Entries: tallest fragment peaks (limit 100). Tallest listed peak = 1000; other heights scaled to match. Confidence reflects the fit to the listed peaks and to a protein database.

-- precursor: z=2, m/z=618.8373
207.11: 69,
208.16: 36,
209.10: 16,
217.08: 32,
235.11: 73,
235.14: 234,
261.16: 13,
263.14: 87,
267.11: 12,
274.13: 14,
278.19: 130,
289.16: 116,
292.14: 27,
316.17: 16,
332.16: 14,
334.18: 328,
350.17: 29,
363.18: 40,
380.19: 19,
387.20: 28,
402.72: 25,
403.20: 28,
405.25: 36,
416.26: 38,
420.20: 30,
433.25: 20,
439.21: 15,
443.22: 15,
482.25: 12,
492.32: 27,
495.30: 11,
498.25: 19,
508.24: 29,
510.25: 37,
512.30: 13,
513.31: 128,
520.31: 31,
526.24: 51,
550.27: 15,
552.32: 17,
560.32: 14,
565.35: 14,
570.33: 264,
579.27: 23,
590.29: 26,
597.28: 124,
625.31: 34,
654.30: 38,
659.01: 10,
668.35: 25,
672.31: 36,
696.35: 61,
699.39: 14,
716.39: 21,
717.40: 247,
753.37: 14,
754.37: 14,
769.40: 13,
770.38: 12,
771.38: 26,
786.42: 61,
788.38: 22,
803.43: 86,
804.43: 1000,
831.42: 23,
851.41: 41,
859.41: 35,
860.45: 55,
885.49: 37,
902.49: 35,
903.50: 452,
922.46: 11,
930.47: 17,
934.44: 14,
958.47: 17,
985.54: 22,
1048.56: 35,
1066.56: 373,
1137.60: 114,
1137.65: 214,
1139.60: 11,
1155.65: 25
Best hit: VAYVSFGPHAGK[+4.0251]
How sure: 99%
Molecular formula: C58H81[2H]4N15O15; Share of listed intensity explained: 68%; From protein: Large ribosomal subunit protein eL14 (RPL14, P50914); Measured neutral mass: 1235.660 Da; Order not fixed by the main ion series: G11-K12
Ions assigned: 207.11: int(AY-CO), 208.16: y2, 209.10: int(HA), 235.11: int(AY), 235.14: int(YV-CO), 263.14: int(YV), 292.14: int(GPH), 316.17: b3-H2O, 332.16: int(YVS-H2O), 334.18: b3, 350.17: int(YVS), 363.18: int(GPHA), 402.72: y8(2+), 405.25: a4, 416.26: y4, 433.25: b4, 439.21: int(FGPH), 513.31: y5, 570.33: y6, 717.40: y7, 786.42: y8-H2O, 804.43: y8, 885.49: y9-H2O, 903.50: y9, 958.47: b9, 1048.56: y10-H2O, 1066.56: y10, 1137.60: y11

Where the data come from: In terms of species, the sample is from Homo sapiens. The protein sample was treated with trypsin for digestion. For these measurements the instrument was Q Exactive HF-X. Peaks come from MaxQuant's processed lists, in which most multiply charged fragments are given as 1+.